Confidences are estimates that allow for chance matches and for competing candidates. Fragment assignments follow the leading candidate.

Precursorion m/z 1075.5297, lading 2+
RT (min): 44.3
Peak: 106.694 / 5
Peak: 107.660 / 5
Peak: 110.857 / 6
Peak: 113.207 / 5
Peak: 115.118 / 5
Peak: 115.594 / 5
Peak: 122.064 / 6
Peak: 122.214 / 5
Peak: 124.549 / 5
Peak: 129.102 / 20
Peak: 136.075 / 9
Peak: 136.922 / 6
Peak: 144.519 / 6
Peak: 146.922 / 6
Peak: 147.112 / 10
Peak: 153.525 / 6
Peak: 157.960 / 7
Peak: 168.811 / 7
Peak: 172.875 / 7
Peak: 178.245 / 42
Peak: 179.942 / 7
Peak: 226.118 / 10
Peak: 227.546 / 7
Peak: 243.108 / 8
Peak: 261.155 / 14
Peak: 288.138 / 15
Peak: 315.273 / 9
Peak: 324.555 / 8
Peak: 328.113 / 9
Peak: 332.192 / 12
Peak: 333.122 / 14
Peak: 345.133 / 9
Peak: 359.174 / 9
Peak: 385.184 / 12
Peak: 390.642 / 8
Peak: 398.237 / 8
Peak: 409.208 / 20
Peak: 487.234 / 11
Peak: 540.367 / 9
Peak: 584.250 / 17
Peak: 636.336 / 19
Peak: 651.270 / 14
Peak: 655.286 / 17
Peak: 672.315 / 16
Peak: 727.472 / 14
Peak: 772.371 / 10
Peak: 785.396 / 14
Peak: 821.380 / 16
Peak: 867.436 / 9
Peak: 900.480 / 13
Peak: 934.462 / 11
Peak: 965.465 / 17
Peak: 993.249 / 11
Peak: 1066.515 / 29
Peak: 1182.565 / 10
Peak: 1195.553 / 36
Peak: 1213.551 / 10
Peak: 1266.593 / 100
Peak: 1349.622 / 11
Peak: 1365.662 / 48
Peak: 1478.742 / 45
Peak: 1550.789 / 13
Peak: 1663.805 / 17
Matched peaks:
1266.593	y11
1365.662	y12
1478.742	y13
1195.553	y10
1066.515	y9
409.208	y3
129.102	a2
636.336	y5
584.250	b6-NH3
655.286	b7-NH3
965.465	y8
672.315	b7
288.138	b3
785.396	b8
385.184	int(AQNA)
487.234	b5
147.112	y1
359.174	b4
867.436	b9-NH3
398.237	int(NALV)
243.108	int(QN)
Interpretation: VGMAQNALVAETSQNNIFDK
Certainty: almost certain, 99%
Mods: none; Calculated mass: 2149.0474 Da; Precursor error: -1.2 ppm; Explained intensity: 54%; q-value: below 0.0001; Protein match: Phenylalanine--tRNA ligase beta subunit (pheT, A0A2A6EHW7); Protein's organism: Prevotella intermedia; Measured neutral mass: 2149.045 Da

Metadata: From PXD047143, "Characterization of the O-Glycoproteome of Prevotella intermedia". organism=Prevotella intermedia ATCC 25611 = DSM 20706. Experimental condition: strain: ATCC 25611. Digestion protease: trypsin. The instrument was Orbitrap Fusion Lumos.